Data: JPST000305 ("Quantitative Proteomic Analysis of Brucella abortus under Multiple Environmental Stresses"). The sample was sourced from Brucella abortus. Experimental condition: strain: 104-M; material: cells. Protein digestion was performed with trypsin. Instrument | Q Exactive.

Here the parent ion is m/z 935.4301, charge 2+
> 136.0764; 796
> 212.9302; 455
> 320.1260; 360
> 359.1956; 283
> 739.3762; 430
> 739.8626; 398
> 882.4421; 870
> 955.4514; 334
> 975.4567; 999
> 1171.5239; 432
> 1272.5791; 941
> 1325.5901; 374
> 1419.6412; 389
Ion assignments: 359.1956 [y3 +PDK] | 955.4514 [y9] | 1171.5239 [y11 +SE] | 1272.5791 [y12 +T] | 1419.6412 [y13 +F] | 320.1260 [b3-H2O] | 136.0764 [immonium Y]
Interpretation: SSYLFTSESVSEGHPDK
Probability: 90%
Mods: none | Explained intensity: 50% | Cleavages seen: 5 of 16 | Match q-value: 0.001 | Source protein: Methionine adenosyltransferase (metK, Q57AA5) | Position in protein: 4-20 | Order not fixed by the main ion series: S1-L4, S7-E8, S9-H14, P15-K17